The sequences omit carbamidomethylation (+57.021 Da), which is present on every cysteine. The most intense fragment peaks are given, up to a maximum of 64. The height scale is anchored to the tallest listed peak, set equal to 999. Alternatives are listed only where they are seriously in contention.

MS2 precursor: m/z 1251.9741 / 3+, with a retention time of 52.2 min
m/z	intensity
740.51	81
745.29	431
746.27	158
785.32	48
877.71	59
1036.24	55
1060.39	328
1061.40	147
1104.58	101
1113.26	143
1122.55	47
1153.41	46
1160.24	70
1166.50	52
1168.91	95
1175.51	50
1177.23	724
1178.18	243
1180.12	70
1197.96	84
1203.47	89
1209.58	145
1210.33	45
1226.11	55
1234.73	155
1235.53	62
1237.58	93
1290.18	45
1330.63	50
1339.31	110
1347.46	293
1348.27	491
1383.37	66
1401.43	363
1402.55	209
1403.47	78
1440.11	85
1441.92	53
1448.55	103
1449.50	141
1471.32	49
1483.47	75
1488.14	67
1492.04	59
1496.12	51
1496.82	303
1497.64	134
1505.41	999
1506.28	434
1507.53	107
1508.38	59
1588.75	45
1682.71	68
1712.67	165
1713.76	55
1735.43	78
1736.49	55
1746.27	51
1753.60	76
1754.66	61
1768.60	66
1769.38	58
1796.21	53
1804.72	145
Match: KRGWVLGPNNYYSFASQQQKPEDTTIPSTELAK
Conf.: secure
Other candidates: none in contention
Mods: none | Calculated mass: 3752.8798 Da | Mass error: +5.5 ppm | Share of listed intensity explained: 54% | Cleavages seen: 12 of 32 | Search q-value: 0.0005 | Taxon: Homo sapiens | Observed mass: 3752.900 Da | Order not shown by the fragments: K1-R2, G3-N10, S13-F14, S16-Q19, P21-E22, T24-I26, P27-E30, L31-K33
Interpreted peaks: b26 2+ 1505.41, b20 2+ 1177.23, y7 745.29, y13 1401.43, y10 1060.39, b23 2+ 1347.46, y13 isotope 1402.55, b30 2+ 1712.67, y7 isotope 746.27, y22 2+ 1234.73, y10 isotope 1061.40, b19 2+ 1113.26, b12 or b25 2+ 1448.55, b25-NH3 2+ or b25-H2O 2+ 1440.11, y20 3+ or b6 740.51, y31 2+ 1735.43, b15 1753.60, b14 1682.71, b15 isotope 1754.66, b26-H2O 2+ 1496.12, y11 1175.51, b10 1122.55, y21 2+ 1153.41, b22 2+ 1290.18

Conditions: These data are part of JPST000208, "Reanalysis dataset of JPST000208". The sample material stems from Homo sapiens. Recorded for this sample: material: cultured cells; health: colorectal cancer; mixed cell lines: SW480 (non-metastatic) and SW620 (metastatic). Protease: trypsin. Instrument used: LTQ Orbitrap Velos. MS2 resolution: low (0.5 m/z tolerance).